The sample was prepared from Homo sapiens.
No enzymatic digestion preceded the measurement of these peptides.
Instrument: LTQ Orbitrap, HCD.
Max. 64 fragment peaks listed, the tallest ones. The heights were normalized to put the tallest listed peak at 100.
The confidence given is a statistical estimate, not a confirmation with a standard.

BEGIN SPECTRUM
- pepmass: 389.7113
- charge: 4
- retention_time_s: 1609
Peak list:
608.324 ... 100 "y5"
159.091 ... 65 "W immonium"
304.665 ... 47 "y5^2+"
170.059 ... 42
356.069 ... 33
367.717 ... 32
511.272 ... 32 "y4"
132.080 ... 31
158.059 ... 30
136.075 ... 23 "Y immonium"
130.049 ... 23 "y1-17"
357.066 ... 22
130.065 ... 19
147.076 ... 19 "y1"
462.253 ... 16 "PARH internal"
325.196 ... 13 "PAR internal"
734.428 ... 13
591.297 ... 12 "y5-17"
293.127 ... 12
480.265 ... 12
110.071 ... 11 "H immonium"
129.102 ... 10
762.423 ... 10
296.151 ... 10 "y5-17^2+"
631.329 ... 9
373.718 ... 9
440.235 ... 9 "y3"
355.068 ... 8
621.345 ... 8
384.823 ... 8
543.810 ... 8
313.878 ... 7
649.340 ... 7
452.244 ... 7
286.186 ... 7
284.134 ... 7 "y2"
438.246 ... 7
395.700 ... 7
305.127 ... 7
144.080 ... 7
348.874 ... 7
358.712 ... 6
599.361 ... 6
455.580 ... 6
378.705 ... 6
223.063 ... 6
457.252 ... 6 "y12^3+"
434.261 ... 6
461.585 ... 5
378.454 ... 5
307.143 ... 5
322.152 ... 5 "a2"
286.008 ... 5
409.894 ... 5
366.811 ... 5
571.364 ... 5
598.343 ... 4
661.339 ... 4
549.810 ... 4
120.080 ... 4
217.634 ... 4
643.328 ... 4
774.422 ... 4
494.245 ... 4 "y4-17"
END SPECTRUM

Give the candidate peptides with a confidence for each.
WYKRGGSLPARHQ 0.99

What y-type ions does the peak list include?
y1, y2, y3, y4, y5 and y12.

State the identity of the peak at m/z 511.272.
m/z 511.272 corresponds to y4, i.e. the last 4 residues (ARHQ), charge 1+.